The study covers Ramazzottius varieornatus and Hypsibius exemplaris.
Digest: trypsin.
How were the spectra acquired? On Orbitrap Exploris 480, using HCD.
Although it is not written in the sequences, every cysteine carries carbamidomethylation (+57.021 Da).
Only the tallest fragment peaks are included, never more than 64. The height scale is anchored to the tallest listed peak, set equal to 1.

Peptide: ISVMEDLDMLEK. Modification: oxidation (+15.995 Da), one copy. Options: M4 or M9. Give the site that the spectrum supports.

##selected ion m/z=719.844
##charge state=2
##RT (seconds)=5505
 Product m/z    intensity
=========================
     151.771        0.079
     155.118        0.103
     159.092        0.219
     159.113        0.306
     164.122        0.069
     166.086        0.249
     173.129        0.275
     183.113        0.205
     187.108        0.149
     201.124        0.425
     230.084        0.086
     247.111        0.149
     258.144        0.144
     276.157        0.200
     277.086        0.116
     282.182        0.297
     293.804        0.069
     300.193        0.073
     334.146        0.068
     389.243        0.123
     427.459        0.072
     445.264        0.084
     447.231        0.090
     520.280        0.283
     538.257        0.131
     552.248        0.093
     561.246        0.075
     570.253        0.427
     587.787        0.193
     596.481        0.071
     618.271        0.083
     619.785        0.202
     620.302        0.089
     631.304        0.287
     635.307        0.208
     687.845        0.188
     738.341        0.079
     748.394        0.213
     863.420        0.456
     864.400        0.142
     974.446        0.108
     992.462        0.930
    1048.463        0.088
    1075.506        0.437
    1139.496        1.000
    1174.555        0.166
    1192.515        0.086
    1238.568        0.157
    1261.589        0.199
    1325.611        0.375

Placement on M4 fits y4 at 520.280, y7 at 863.420 and y8 at 992.462; placement on M9 does not. The modification is located at M4, i.e. ISVM[+15.9949]EDLDMLEK.

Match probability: 0.99
Fragment ions:
int(SV-CO)	159.113
a2	173.129
b2-H2O	183.113
int(SV)	187.108
b2	201.124
int(VM[+15.9949])	247.111
y2-H2O	258.144
y2	276.157
int(M[+15.9949]E)	277.086
b3-H2O	282.182
b3	300.193
int(SVM[+15.9949])	334.146
y3	389.243
b4	447.231
y4	520.280
y9-CH4SO^2+	538.257
y9-H2O^2+	561.246
y9^2+	570.253
y10-CH4SO^2+	587.787
y10^2+	619.785
y5	635.307
parent-CH4SO^2+	687.845
y6	748.394
y7	863.420
y8-H2O	974.446
y8	992.462
y9-CH4SO	1075.506
y9	1139.496
y10	1238.568
y11	1325.611